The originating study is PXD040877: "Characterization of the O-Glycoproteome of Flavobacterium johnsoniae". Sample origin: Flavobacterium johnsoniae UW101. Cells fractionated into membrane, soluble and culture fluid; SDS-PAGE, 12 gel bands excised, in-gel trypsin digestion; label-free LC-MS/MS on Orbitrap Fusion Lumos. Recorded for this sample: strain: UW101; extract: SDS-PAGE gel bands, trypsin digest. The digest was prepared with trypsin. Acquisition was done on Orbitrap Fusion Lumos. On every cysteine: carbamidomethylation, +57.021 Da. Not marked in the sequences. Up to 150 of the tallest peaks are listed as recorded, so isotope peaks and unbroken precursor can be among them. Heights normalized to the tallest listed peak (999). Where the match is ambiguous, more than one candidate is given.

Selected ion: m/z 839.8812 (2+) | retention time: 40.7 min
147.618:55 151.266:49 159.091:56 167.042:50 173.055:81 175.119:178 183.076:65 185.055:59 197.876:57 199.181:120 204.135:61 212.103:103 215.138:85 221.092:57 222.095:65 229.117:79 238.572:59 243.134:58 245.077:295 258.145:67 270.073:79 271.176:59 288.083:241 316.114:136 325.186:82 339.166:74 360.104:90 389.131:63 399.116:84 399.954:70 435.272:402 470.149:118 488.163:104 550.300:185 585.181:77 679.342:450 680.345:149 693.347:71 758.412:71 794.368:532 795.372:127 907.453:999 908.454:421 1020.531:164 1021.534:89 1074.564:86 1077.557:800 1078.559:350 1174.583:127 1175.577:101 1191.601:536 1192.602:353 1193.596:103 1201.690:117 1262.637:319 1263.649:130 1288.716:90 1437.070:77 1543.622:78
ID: GDDEANGIIDEDFLR
ID confidence: 0.99
Error: -0.2 ppm | Explained intensity: 80% | Source protein: Lysine--tRNA ligase (lysS, A5FIL3) | Protein positions: 442-456 | Residues whose order the peaks leave open: G1-D2, F13-L14
Ions assigned:
b2 173.055
y1 175.119
internal ID 229.117
internal DE 245.077
b3-18 270.073
y2-17 271.176
b3 288.083
internal DEA 316.114
internal DDE 360.104
b4-18 399.116
y3 435.272
b5-18 470.149
b5 488.163
y4 550.300
b6-17 585.181
y5 679.342
y5 M+1 680.345
y6 794.368
y6 M+1 795.372
y7 907.453
y7 M+1 908.454
y8 1020.531
y8 M+1 1021.534
y9 1077.557
y9 M+1 1078.559
y10-17 1174.583
y10-17 M+1 1175.577
y10 1191.601
y10 M+1 1192.602
y10 M+2 1193.596
y11 1262.637
y11 M+1 1263.649